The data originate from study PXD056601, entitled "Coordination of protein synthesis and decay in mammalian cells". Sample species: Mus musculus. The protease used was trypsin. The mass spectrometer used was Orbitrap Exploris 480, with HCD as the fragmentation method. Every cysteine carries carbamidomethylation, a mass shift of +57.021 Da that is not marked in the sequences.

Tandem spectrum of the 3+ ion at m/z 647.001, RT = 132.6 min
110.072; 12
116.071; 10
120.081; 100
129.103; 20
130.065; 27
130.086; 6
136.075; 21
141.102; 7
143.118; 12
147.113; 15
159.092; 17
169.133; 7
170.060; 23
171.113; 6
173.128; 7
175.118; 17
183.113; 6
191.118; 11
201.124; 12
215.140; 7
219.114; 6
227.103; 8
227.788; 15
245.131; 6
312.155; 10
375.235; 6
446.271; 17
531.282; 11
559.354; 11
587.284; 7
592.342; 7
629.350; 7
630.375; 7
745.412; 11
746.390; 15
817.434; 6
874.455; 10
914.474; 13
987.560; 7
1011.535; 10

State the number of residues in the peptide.
17 residues in total.

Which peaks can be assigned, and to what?
y1+ (175.118), y3+ (375.235), y4+ (446.271), y5+ (559.354), y7+ (745.412), y8+ (874.455), y9+ (987.560), b2+ (219.114), a2+ (191.118), int(PVD) (312.155), int(PVDQF) (587.284), imm(F) (120.081)

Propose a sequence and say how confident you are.
AFPVDQFFLEDALAVTR (firm)